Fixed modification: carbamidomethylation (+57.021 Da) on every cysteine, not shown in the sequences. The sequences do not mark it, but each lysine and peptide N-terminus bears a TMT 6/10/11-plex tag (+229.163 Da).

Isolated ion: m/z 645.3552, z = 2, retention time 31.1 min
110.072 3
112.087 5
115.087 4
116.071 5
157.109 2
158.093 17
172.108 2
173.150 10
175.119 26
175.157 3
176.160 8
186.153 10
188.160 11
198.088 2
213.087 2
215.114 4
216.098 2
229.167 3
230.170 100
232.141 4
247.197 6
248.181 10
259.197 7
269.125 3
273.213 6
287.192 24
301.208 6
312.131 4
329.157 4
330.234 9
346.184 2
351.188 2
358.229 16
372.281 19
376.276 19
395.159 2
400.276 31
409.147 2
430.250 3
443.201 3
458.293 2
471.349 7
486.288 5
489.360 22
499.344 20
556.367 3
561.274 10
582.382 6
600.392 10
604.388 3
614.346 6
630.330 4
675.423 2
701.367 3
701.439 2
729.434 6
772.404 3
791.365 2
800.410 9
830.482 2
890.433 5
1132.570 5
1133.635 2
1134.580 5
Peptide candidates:
- GLVTETNNGR, probability 99%
Theoretical neutral mass: 1288.6938 Da
Precursor error: +1.6 ppm
Explained intensity: 58%
Bond coverage: 9 of 9
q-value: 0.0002
Protein match: Light harvesting protein (Lhcf14, R1EIA6)
Protein positions: 191-200
Protein's organism: Emiliania huxleyi
Interpreted peaks:
* 230.170 = intact tag
* 400.276 = b(2)
* 175.119 = y(1)
* 287.192 = b(1)
* 499.344 = b(3)
* 372.281 = a(2)
* 158.093 = y(1)-NH3
* 600.392 = b(4)
* 561.274 = y(5)
* 471.349 = a(3)
* 259.197 = a(1)
* 582.382 = b(4)-H2O
* 729.434 = b(5)
* 112.087 = imm(R-NH3)
* 890.433 = y(8)
* 232.141 = y(2)
* 329.157 = y(3)-NH3
* 215.114 = y(2)-NH3
* 443.201 = y(4)-NH3
* 791.365 = y(7)
* 830.482 = b(6)
* 157.109 = y(1)-H2O
* 346.184 = y(3)
* 701.439 = a(5)

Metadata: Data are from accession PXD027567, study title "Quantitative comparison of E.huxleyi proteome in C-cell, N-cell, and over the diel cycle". The sample was prepared from Emiliania huxleyi. Peptides were produced with trypsin as the protease. Instrument = Q Exactive HF; fragmentation = HCD.